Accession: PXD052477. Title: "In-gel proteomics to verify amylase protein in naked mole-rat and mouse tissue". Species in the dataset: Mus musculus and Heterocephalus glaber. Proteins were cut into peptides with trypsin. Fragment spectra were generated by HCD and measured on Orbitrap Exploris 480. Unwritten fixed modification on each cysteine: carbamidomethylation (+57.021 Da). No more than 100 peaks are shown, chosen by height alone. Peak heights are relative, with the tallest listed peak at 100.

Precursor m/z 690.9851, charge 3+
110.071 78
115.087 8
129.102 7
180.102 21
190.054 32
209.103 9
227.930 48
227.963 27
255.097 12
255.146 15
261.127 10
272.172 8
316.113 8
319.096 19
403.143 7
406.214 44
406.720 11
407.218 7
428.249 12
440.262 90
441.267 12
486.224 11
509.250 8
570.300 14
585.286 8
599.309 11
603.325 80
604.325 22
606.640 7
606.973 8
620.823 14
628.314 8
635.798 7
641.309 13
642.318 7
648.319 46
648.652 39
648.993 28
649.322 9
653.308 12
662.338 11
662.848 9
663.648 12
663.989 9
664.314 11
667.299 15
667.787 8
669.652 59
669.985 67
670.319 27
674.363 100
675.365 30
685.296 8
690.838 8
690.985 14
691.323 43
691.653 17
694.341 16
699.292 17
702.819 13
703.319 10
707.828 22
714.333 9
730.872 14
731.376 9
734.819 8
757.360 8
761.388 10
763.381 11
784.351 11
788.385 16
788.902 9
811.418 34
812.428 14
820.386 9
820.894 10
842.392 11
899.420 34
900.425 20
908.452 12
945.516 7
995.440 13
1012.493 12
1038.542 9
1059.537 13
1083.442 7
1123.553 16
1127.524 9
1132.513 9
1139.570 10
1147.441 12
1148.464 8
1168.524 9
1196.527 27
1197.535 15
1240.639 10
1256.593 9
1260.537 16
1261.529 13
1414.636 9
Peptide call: [Acetyl]-M[Oxidation]ELDHM[Oxidation]TTGGLHAYPAPR (confident)
Modified residues: acetylation on the N-terminus, oxidation on M1 and oxidation on M6
Molecular formula: C88H135N25O29S2
Calculated mass: 2069.9299 Da
Matched intensity: 54%
Backbone bonds with an ion: 13 of 17
Protein's organism: Mus musculus
Neutral mass: 2069.933 Da
Stretches of unproven order: D4-H5, P15-A16, P17-R18
Explained peaks:
674.363: y6
440.262: y4
603.325: y5
110.071: imm(H)
669.985: parent-CH4SO+++ isotope
669.652: parent-CH4SO+++
406.214: y7++
811.418: y7
190.054: b1
675.365: y6 isotope
670.319: parent-CH4SO+++ 2nd isotope
1196.527: b11-CH4SO
604.325: y5 isotope
319.096: b2
699.292: b12++
788.385: y15-CH4SO++
694.341: y13++
1260.537: b11
255.146: y2-NH3
1197.535: b11-CH4SO isotope
690.985: parent+++
620.823: y12++
812.428: y7 isotope
570.300: y11++
441.267: y4 isotope
255.097: b2-CH4SO
1147.441: b10
406.720: y7++ isotope
820.894: y15++ isotope
1240.639: y12
820.386: y15++
209.103: internal-HA
1038.542: y10
685.296: parent-NH3+++
734.819: b13++
272.172: y2
1083.442: b10-CH4SO
407.218: y7++ 2nd isotope